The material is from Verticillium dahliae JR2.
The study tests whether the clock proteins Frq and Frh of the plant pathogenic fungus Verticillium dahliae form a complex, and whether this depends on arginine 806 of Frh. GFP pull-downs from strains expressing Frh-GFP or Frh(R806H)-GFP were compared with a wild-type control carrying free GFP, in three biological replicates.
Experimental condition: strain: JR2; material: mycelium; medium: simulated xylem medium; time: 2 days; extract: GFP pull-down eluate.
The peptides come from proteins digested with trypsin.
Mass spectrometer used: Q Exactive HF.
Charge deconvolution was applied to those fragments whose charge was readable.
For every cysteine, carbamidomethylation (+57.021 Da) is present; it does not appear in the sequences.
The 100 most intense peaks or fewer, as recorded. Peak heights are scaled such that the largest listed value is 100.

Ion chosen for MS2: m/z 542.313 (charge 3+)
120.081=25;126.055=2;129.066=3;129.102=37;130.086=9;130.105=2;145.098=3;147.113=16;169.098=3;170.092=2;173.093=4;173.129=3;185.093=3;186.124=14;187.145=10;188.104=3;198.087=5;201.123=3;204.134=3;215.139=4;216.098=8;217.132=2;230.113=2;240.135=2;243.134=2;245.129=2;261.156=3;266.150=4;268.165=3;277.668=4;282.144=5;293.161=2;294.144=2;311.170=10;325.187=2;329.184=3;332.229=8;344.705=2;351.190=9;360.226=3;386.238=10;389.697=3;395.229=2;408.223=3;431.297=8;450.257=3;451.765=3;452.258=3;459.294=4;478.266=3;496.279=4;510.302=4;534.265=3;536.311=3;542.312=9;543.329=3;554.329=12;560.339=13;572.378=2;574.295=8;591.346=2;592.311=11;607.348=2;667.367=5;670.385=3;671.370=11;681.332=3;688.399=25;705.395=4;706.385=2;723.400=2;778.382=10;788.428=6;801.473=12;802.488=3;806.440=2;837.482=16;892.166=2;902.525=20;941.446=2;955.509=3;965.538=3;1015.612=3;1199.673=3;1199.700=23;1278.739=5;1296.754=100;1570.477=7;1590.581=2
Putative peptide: QSLPPSLTIQEVGKK 99%
Molecular formula: C72H125N19O23
Monoisotopic mass: 1623.9196 Da
Explained intensity: 66%
Bonds covered: 11 of 14
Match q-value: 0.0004
Protein's organism: Verticillium dahliae
Neutral mass: 1623.917 Da
Order not fixed by the main ion series: Q1-S2, P5-S6, G13-K14
Labelled peaks: [(129.102, "y1-H2O"), (130.086, "y1-NH3"), (130.105, "y1-H2O iso1"), (147.113, "y1"), (173.129, "internal-SL-CO"), (185.093, "internal-PS"), (186.124, "internal-GK"), (187.145, "internal-LT-CO"), (188.104, "a2"), (198.087, "b2-H2O"), (201.123, "internal-SL"), (215.139, "internal-LT"), (216.098, "b2"), (282.144, "internal-PPS"), (311.170, "b3-H2O"), (329.184, "b3"), (332.229, "y3"), (344.705, "y6 2+"), (395.229, "internal-SLPP"), (408.223, "b4-H2O"), (431.297, "y4"), (451.765, "y8 2+"), (496.279, "internal-PPSLT"), (536.311, "prec-H2O 3+"), (542.312, "prec 3+"), (560.339, "y5"), (591.346, "y11-H2O 2+"), (592.311, "b6-H2O"), (670.385, "y6-H2O"), (671.370, "y6-NH3"), (688.399, "y6"), (705.395, "b7-H2O"), (706.385, "b7-NH3"), (723.400, "b7"), (801.473, "y7"), (806.440, "b8-H2O"), (902.525, "y8"), (1015.612, "y9"), (1199.700, "y11"), (1278.739, "y12-H2O"), (1296.754, "y12")]